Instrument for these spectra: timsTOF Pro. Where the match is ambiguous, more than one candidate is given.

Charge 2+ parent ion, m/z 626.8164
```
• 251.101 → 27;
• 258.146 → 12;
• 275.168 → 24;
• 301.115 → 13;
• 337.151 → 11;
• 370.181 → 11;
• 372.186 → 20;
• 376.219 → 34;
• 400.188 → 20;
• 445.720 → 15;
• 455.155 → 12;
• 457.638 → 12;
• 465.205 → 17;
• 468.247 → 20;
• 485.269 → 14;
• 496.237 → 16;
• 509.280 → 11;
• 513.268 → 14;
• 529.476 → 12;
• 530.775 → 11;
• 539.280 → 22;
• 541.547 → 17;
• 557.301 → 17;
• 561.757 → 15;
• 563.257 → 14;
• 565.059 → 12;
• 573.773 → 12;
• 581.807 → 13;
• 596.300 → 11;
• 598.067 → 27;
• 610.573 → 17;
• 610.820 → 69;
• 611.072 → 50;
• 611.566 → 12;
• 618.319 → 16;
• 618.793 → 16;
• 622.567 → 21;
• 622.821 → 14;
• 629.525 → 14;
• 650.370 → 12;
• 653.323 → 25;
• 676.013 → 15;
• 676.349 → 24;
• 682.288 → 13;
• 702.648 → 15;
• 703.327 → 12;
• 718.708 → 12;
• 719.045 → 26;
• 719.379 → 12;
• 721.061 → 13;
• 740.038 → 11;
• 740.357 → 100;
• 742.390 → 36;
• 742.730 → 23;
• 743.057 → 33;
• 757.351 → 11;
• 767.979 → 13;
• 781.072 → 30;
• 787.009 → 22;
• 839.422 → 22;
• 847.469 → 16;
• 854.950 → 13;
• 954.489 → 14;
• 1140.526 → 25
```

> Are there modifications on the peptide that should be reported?
No modifications to list.

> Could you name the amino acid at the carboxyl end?
Residue: lysine (K).

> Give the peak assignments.
y2 275.168
y3 376.219
y4 539.280
y5 653.323
y6 740.357
y7 839.422
b5 513.268
y2-NH3 258.146
y10-NH3++ 561.757
b5-NH3 496.237
a5 485.269
int(GEN) 301.115

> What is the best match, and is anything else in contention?
IGENVSNYTQK
Confidence in the match: high

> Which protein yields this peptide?
Seed biotin-containing protein SBP65 (LOC101504303, A0A1S2XET4, Cicer arietinum), residues 457 to 467.

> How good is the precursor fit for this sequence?
Error +7.0 ppm vs. calculated m/z 626.8120.